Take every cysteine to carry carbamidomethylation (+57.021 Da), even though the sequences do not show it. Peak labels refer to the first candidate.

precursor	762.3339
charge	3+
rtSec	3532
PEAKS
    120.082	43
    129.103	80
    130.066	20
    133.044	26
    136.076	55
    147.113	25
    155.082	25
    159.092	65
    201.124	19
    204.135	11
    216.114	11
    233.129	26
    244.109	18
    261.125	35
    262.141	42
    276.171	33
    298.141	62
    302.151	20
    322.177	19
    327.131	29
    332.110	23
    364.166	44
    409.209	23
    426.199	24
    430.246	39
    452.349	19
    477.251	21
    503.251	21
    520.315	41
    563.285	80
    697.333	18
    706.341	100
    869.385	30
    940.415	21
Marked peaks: {"y1 +K": 147.11, "y2 +G": 204.14, "y3 +C": 364.17, "y4 +I": 477.25, "y6 +GY": 697.33, "y8 +GD": 869.39, "y9 +A": 940.42, "b1 +[Delta:H(2)C(2)]-Q": 155.08, "b3 +GD": 327.13, "b4 +V": 426.20, "y1-18": 129.10, "imm. C(cam)": 133.04, "imm. Y": 136.08, "imm. W": 159.09}
Interpretation: [Delta:H(2)C(2)]-QGDVTCVCGVGWAGDGYICGK, probability 90%
Precursor error: +3.8 ppm
Bonds covered: 10 of 20
Protein's organism: Equus caballus
Order taken from the database: G2-D3, T5-W12, G14-D15, G16-Y17

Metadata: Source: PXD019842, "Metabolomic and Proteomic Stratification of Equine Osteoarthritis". Source species: Equus caballus. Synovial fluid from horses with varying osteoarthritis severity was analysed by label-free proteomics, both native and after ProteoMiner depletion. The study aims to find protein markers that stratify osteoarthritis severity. Experimental condition: material: synovial fluid; extract: ProteoMiner depleted. Protease for the digest: trypsin. Instrument | Q Exactive.